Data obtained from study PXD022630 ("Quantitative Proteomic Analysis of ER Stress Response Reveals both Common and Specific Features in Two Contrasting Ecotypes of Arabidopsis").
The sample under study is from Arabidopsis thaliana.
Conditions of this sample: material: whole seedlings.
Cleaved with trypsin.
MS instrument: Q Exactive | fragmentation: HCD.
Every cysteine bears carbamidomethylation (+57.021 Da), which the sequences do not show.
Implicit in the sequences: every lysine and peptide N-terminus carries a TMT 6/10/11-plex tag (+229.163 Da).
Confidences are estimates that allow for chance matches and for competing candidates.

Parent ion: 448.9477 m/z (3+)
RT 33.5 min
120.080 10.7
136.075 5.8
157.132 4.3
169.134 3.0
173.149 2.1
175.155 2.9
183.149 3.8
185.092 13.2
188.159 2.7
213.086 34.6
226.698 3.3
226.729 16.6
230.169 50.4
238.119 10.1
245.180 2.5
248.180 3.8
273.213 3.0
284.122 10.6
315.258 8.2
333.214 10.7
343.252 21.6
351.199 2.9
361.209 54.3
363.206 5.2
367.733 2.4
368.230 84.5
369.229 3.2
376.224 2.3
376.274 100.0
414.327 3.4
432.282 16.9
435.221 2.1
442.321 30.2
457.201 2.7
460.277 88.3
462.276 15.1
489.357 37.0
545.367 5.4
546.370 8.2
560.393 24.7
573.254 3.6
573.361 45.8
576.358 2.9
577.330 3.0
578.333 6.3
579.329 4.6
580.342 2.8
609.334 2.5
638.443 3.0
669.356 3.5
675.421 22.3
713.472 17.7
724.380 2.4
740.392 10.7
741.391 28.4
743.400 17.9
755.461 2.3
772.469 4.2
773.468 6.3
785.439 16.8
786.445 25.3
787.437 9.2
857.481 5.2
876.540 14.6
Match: MVIPDALK (prob. 99%)
Precursor mass error: -2.9 ppm; Bonds covered: 7 of 7; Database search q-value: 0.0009
Fragment ions: 185.092 is int. PD-CO | 213.086 is int. PD | 230.169 is intact tag | 245.180 is y2 2+ | 284.122 is int. PDA | 333.214 is a1 | 361.209 is b1 | 376.274 is y1 | 432.282 is a2 | 460.277 is b2 | 489.357 is y2 | 545.367 is a3 | 560.393 is y3 | 573.361 is b3 | 675.421 is y4 | 772.469 is y5 | 785.439 is b5